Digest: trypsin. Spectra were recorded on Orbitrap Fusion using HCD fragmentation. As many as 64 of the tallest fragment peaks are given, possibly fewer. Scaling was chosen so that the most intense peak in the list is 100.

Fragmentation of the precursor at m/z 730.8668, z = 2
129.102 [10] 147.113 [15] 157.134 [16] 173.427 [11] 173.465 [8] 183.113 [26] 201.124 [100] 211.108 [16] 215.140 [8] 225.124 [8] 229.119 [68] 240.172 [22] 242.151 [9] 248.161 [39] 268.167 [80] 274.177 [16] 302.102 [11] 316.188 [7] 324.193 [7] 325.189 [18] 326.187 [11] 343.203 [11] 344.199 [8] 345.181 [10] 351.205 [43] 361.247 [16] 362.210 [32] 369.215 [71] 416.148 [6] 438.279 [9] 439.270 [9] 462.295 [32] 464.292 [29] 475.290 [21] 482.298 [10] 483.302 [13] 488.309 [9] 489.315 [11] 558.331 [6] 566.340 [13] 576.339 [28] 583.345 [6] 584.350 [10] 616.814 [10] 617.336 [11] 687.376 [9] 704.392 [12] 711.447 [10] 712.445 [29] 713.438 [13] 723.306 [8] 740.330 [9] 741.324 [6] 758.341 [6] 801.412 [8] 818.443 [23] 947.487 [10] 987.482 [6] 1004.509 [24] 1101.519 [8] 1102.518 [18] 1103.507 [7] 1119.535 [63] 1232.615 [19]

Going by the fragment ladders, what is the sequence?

Precursor at m/z 730.8668 and 2+, hence neutral mass 1459.719 Da.

Stepping through the y ions from the C-terminus, beginning from water plus a proton (19.018):
y1 147.113: +128.095 = K
y2 248.161: +101.048 = T
y3 362.210: +114.049 = N
y4 475.290: +113.080 = L/I
y5 576.339: +101.049 = T
y6 704.392: +128.053 = Q
y7 818.443: +114.051 = N
y8 947.487: +129.044 = E
y9 1004.509: +57.022 = G
y10 1119.535: +115.026 = D
y11 1232.615: +113.080 = L/I
From the last y ion to the whole peptide (MH+): 228.11 = a gap that fits D + L/I, or E + V, or M + P (order open)

Putting the steps together: [228.11]LDGENQTLNTK. This is not a full sequence. Leu and Ile weigh the same, so both are written L.

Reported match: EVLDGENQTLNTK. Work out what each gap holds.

Gap 228.11 -> EV (228.111)
The whole peptide comes to 1459.715 Da, against 1459.719 measured.

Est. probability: 0.99
Annotated peaks: y1-H2O 129.102; y1 147.113; a2 201.124; b2-H2O 211.108; int. TL 215.140; b2 229.119; y2 248.161; int. DGE 302.102; b3-H2O 324.193; y3-H2O 344.199; y3-NH3 345.181; y3 362.210; y4 475.290; y5-H2O 558.331; y5 576.339; y11²⁺ 616.814; y6-NH3 687.376; y6 704.392; y7-NH3 801.412; y7 818.443; y8 947.487; y9-NH3 987.482; y9 1004.509; y10-H2O 1101.519; y10-NH3 1102.518; y10 1119.535; y11 1232.615